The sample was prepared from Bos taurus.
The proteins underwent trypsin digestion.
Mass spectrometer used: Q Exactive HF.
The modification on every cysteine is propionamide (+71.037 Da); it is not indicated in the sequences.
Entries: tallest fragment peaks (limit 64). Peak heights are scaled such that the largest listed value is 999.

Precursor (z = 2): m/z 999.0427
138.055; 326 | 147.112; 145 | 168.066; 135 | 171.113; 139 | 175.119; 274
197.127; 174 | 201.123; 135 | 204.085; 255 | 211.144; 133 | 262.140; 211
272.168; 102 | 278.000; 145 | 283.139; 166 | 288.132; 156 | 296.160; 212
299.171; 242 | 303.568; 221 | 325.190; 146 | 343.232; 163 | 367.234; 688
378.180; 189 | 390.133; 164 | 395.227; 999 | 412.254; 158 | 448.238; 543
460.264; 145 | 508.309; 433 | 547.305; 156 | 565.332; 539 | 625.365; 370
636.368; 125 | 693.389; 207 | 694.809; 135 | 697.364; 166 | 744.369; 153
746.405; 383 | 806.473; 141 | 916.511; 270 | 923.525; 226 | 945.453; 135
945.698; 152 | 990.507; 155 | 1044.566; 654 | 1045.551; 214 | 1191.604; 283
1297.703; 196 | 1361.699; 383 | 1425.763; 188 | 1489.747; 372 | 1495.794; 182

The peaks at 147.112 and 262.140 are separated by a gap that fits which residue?
The gap comes to 115.028. The residue that fits is aspartate (D), residue mass 115.027.

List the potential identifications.
(-17.03)-QLAVLGAGLM(+15.99)GAGIAQVSVDK
ID confidence: 99%

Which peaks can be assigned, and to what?
147.112 y1+, 171.113 int(AV), 197.127 a2+, 262.140 y2+, 296.160 b3+, 299.171 int(AQV), 367.234 a4+, 395.227 b4+, 412.254 int(IAQV), 448.238 y4+, 508.309 b5+, 547.305 y5+, 565.332 b6+, 636.368 b7+, 693.389 b8+, 746.405 y7+, 806.473 b9+, 916.511 y9+, 1044.566 y11+, 1191.604 y12+, 1297.703 y14-CH4SO+, 1361.699 y14+, 1425.763 y16-CH4SO+, 1489.747 y16+

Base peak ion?
At m/z 395.227 the ion is b4+, which denotes the first 4 residues (QLAV), charge 1+.

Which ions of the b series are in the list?
b3, b4, b5, b6, b7, b8 and b9.